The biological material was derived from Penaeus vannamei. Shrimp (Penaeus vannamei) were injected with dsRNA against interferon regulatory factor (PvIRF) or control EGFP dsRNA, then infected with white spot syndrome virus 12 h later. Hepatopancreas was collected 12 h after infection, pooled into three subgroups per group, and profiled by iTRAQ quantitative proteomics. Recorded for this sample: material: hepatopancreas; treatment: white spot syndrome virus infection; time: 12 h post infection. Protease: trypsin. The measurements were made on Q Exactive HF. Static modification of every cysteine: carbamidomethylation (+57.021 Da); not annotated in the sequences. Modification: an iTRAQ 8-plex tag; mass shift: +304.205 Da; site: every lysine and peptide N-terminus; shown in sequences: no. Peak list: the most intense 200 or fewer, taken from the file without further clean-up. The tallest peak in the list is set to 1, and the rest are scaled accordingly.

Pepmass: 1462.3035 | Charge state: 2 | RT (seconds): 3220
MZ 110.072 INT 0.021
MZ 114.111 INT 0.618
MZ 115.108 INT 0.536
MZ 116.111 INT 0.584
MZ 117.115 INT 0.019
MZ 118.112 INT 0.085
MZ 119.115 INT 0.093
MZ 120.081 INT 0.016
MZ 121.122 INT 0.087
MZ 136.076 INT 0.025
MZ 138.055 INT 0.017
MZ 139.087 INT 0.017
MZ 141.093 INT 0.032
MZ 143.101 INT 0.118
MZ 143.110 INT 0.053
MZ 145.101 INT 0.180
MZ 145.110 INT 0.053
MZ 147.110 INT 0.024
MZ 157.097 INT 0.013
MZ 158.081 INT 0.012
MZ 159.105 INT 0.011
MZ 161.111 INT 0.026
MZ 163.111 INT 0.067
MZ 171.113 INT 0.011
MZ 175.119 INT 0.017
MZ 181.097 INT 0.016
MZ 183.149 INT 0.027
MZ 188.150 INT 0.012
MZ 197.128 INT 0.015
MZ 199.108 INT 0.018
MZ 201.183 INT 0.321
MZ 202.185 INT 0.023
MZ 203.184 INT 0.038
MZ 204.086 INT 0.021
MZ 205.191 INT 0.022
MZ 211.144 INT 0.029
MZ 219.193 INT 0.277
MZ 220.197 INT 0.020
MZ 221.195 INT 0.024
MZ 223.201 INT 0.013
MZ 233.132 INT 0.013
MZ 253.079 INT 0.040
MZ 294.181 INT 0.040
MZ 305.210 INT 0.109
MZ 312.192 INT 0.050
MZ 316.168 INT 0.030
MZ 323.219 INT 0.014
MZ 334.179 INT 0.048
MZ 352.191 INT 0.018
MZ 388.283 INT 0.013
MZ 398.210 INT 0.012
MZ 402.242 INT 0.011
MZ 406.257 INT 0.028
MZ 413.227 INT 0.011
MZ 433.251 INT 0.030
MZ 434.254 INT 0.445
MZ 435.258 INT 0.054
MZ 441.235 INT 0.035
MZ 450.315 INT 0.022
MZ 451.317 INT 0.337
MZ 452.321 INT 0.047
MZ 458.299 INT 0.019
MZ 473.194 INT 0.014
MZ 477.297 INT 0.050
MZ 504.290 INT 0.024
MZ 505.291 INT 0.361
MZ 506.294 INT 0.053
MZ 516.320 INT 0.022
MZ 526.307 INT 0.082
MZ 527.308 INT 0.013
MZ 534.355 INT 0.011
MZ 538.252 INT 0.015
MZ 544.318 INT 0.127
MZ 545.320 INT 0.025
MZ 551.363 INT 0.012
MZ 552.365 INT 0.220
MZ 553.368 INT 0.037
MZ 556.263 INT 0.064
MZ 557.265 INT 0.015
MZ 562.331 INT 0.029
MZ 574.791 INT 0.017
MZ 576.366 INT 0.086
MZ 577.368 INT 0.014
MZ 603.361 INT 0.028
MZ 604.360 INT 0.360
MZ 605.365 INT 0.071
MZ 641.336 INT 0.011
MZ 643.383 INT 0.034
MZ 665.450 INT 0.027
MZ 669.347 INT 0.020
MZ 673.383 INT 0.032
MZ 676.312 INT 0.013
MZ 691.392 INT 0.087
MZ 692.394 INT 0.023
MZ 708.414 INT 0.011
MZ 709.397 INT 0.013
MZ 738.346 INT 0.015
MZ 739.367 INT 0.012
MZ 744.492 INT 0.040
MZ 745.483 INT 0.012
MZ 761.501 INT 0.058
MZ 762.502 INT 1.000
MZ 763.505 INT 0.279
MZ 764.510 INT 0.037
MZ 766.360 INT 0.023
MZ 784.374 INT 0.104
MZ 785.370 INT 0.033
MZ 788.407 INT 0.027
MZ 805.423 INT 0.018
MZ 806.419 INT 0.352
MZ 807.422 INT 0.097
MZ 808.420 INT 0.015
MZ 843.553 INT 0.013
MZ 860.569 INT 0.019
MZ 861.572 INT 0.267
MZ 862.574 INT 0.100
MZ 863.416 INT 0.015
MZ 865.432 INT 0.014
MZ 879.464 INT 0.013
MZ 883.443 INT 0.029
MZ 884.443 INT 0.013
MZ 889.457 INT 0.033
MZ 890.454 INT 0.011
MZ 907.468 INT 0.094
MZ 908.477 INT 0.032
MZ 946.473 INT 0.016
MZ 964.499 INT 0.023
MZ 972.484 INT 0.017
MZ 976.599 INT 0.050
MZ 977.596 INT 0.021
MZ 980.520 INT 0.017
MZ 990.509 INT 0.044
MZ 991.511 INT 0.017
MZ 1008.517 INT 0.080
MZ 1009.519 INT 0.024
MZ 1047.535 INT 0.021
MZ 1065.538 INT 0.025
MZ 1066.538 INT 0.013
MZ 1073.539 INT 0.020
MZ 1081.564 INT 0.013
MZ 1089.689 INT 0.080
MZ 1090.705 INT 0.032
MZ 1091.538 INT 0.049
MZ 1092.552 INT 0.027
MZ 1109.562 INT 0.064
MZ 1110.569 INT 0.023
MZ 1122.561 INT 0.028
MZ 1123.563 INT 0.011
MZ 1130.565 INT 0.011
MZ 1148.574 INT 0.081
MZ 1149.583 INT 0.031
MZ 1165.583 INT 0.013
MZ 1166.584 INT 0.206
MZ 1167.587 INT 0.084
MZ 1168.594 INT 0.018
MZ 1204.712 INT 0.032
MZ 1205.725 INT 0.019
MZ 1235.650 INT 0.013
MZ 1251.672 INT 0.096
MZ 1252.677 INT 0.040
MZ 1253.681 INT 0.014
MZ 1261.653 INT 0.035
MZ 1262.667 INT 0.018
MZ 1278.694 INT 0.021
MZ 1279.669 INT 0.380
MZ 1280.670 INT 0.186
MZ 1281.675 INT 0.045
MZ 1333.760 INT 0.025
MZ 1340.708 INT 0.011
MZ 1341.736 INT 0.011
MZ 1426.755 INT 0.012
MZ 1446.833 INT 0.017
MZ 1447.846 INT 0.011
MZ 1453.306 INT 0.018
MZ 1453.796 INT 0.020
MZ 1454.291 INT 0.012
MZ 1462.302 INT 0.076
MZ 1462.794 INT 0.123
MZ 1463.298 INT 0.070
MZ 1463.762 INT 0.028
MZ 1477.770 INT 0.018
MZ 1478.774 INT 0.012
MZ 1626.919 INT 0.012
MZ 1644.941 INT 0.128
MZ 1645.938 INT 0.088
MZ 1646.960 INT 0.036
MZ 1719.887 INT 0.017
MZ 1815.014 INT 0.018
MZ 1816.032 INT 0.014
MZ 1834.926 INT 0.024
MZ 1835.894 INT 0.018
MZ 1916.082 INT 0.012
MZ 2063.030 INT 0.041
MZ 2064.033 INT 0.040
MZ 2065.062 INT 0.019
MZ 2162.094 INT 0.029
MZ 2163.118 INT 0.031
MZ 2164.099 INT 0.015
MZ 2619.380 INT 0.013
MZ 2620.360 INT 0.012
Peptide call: EAVSDTTTGLPTLEDLDVPLTK
Estimated probability: 0.99
Intensity explained: 75%
Bond coverage: 20 of 21
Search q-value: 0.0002
Source protein: NADH dehydrogenase [ubiquinone] 1 alpha subcomplex subunit 9, mitochondrial (C7M84_011273, A0A3R7NYM0)
Protein positions: 340-361
Protein's organism: Penaeus vannamei
Residues whose order the peaks leave open: P11-T12
Fragment ions: 114.11 -> tag reporter | 115.11 -> tag reporter | 116.11 -> tag reporter | 117.12 -> tag reporter | 118.11 -> tag reporter | 119.12 -> tag reporter | 121.12 -> tag reporter | 171.11 -> internal AV | 181.10 -> internal PT-H2O | 183.15 -> internal LP-CO | 197.13 -> internal VP | 199.11 -> internal PT | 211.14 -> internal LP | 294.18 -> internal LPT-H2O | 305.21 -> cleaved tag | 312.19 -> internal LPT | 406.26 -> a1 | 434.25 -> b1 | 435.26 -> b1 13C | 441.24 -> internal PTLE | 451.32 -> y1 | 452.32 -> y1 13C | 477.30 -> a2 | 505.29 -> b2 | 506.29 -> b2 13C | 534.36 -> y2-H2O | 552.37 -> y2 | 553.37 -> y2 13C | 556.26 -> internal PTLED | 557.27 -> internal PTLED 13C | 576.37 -> a3 | 577.37 -> a3 13C | 604.36 -> b3 | 605.37 -> b3 13C | 665.45 -> y3 | 669.35 -> internal PTLEDL | 673.38 -> b4-H2O | 691.39 -> b4 | 692.39 -> b4 13C | 744.49 -> y4-H2O | 745.48 -> y4-NH3 | 762.50 -> y4 | 763.51 -> y4 13C | 764.51 -> y4 13C2 | 788.41 -> b5-H2O | 806.42 -> b5 | 807.42 -> b5 13C | 808.42 -> b5 13C2 | 843.55 -> y5-H2O | 861.57 -> y5 | 862.57 -> y5 13C | 889.46 -> b6-H2O | 890.45 -> b6-H2O 13C | 907.47 -> b6 | 908.48 -> b6 13C | 976.60 -> y6 | 977.60 -> y6 13C | 980.52 -> a7 | 990.51 -> b7-H2O | 991.51 -> b7-H2O 13C | 1008.52 -> b7 | 1009.52 -> b7 13C | 1081.56 -> a8 | 1089.69 -> y7 | 1109.56 -> b8 | 1110.57 -> b8 13C | 1148.57 -> b9-H2O | 1149.58 -> b9-H2O 13C | 1166.58 -> b9 | 1167.59 -> b9 13C | 1168.59 -> b9 13C2 | 1204.71 -> y8 | 1205.73 -> y8 13C | 1251.67 -> a10 | 1252.68 -> a10 13C | 1253.68 -> a10 13C2 | 1261.65 -> b10-H2O | 1262.67 -> b10-H2O 13C | 1279.67 -> b10 | 1280.67 -> b10 13C | 1281.68 -> b10 13C2 | 1333.76 -> y9 | 1446.83 -> y10 | 1447.85 -> y10 13C | 1453.31 -> precursor-H2O++ | 1453.80 -> precursor-H2O++ 13C | 1454.29 -> precursor-H2O++ 13C2 | 1462.30 -> precursor++ | 1462.79 -> precursor++ 13C | 1463.30 -> precursor++ 13C2 | 1477.77 -> b12 | 1478.77 -> b12 13C | 1626.92 -> y12-H2O | 1644.94 -> y12 | 1645.94 -> y12 13C | 1719.89 -> b14 | 1834.93 -> b15 | 1916.08 -> y15 | 2063.03 -> b17 | 2064.03 -> b17 13C | 2162.09 -> b18